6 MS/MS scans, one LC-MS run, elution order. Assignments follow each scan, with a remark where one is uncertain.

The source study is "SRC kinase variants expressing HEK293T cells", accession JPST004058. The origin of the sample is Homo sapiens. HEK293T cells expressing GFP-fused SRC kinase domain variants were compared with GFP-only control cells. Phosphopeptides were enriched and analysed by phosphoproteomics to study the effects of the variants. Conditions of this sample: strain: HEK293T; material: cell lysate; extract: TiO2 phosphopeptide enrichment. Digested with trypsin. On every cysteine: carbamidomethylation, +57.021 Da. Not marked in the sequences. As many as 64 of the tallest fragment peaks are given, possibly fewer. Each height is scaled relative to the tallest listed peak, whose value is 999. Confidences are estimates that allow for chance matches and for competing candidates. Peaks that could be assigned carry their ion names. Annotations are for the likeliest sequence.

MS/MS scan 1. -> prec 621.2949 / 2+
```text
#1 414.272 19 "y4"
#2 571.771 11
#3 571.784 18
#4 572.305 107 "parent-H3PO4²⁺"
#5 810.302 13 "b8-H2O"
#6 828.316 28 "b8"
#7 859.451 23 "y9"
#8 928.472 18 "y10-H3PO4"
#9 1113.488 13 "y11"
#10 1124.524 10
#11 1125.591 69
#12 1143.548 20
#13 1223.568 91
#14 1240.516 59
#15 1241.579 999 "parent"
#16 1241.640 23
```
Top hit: KSS[Phospho]GTGTEPVAK
Confidence in the match: 0.55
Lower-ranked matches: KS[Phospho]SGTGTEPVAK (prob. 0.30)
Localization is not certain.
From protein: Aftiphilin (AFTPH, Q6ULP2); Observed mass: 1240.575 Da

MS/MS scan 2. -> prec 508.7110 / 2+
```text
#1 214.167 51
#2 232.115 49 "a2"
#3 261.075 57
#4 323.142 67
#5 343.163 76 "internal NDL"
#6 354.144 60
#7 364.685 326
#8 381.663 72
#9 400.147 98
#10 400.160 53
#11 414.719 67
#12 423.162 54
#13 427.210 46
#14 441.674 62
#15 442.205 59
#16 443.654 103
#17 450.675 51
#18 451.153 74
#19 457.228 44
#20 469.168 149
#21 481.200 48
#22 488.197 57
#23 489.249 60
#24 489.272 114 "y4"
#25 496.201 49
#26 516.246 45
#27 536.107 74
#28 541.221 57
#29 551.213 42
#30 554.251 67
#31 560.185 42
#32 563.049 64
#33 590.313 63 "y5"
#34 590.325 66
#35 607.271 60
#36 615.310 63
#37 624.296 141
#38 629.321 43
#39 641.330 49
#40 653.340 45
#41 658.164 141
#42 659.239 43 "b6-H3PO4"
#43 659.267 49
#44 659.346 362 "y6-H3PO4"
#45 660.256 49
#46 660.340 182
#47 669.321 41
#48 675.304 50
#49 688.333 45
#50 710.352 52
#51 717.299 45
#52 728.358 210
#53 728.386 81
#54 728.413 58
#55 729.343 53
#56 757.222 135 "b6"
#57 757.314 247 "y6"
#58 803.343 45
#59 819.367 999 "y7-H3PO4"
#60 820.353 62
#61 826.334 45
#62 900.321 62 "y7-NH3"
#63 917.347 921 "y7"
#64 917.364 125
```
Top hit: VCS[Phospho]TNDLK
Confidence in the match: 0.90
Lower-ranked matches: VCST[Phospho]NDLK (prob. 0.10)
Localization is not certain.
From protein: Poly [ADP-ribose] polymerase 1 (PARP1, P09874); Observed mass: 1015.407 Da

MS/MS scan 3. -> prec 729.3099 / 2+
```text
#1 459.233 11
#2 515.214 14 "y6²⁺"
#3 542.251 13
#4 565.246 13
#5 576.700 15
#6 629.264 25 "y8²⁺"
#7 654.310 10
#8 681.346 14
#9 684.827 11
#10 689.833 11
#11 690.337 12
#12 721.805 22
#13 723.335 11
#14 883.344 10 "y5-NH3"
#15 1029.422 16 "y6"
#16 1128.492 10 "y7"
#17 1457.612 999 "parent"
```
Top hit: AEEVEY[Phospho]YYRR
Confidence in the match: 0.35
Lower-ranked matches: AEEVEYY[Phospho]YRR (prob. 0.30); AEEVEYYY[Phospho]RR (prob. 0.25)
Localization is not certain.
From protein: Kinesin light chain 2 (KLC2, Q9H0B6); Observed mass: 1456.605 Da

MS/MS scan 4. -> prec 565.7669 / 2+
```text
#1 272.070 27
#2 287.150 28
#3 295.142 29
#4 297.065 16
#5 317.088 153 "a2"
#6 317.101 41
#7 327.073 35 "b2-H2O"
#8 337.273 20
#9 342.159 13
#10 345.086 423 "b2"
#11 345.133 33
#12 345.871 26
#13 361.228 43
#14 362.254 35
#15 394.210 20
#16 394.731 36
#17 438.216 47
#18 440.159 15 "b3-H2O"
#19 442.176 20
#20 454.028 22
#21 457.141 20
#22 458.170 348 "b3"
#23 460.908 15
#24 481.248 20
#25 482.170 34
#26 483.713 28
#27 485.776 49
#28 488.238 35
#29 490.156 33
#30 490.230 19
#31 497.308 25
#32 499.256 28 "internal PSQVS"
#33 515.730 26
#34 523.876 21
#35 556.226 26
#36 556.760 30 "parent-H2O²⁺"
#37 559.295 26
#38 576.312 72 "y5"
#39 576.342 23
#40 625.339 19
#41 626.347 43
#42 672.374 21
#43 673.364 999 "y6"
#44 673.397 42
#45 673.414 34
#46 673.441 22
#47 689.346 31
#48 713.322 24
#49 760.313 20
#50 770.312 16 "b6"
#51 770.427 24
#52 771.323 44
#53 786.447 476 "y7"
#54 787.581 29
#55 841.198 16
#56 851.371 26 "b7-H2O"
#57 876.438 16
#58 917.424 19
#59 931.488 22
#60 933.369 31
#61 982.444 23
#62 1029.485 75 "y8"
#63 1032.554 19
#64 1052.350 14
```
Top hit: TY[Phospho]LPSQVSR
Confidence in the match: 0.99
Lower-ranked matches: none
From protein: Coatomer subunit beta' (COPB2, P35606); Observed mass: 1129.519 Da

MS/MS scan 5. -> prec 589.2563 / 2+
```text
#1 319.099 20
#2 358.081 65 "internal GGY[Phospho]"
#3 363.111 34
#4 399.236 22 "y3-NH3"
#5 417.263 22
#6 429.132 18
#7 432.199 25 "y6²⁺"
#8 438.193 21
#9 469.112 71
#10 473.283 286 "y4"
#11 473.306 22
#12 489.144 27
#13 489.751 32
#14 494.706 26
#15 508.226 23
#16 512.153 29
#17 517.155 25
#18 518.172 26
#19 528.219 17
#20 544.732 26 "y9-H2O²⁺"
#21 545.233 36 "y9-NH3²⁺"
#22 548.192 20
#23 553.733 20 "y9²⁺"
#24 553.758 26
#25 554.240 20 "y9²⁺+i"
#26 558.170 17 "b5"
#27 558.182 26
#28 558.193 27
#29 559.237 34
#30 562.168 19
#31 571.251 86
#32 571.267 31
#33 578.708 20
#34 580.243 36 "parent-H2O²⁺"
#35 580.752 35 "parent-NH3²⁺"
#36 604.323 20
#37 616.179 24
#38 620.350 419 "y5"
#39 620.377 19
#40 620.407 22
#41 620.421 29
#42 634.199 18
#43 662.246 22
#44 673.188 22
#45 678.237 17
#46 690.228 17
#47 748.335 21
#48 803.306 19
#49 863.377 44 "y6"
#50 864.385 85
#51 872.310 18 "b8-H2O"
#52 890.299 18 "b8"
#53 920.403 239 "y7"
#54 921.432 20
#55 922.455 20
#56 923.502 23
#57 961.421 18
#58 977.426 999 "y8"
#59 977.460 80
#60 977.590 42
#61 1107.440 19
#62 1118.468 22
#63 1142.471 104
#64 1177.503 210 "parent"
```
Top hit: AEGGY[Phospho]FGQIR
Confidence in the match: 0.99
Lower-ranked matches: none
From protein: THO complex subunit 2 (THOC2, Q8NI27); Observed mass: 1176.498 Da

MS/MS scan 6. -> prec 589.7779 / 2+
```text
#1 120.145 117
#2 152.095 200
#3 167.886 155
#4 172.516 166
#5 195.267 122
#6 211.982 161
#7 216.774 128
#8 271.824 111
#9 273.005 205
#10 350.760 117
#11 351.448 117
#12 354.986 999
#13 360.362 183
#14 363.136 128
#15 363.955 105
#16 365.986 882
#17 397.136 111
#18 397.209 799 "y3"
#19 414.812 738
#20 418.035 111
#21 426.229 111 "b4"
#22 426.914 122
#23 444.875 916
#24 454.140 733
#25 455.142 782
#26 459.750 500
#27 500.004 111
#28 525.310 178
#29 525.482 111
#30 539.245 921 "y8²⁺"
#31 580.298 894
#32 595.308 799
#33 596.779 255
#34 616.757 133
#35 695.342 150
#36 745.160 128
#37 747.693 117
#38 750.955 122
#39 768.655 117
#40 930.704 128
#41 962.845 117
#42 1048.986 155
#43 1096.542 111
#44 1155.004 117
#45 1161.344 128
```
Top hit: TPNLY[Phospho]IYSK
Confidence in the match: 0.70
Lower-ranked matches: T[Phospho]PNLYIYSK (prob. 0.10)
Localization is not certain.
Observed mass: 1177.541 Da